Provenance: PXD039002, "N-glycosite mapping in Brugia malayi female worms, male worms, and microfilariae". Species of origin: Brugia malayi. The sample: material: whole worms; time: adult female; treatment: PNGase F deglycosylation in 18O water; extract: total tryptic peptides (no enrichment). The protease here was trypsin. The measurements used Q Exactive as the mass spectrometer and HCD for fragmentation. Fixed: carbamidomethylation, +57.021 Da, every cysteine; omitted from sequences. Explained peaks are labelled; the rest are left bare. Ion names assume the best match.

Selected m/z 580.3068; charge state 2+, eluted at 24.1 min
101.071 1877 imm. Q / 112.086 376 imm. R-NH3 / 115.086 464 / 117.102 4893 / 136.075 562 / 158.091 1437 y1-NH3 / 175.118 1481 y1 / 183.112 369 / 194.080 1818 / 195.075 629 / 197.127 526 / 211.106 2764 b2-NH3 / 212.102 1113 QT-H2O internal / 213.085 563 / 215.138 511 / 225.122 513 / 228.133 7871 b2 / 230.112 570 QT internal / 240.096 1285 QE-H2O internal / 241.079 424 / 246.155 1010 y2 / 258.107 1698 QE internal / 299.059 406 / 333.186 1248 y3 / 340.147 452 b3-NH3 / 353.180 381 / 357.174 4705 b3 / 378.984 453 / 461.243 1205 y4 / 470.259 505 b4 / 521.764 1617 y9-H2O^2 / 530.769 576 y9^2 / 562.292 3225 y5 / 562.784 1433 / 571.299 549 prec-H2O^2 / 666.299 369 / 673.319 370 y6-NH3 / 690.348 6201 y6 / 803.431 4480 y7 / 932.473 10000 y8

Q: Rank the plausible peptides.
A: VQEIQTQSAR
Posterior probability: 99%

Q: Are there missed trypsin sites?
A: Missed cleavages: none.

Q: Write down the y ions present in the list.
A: y1, y2, y3, y4, y5, y6, y7, y8 and y9.

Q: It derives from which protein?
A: Bm3908 (Bm3908, A0A0H5SA23), residues 301 to 310 (other genes whose proteins hold it: 3).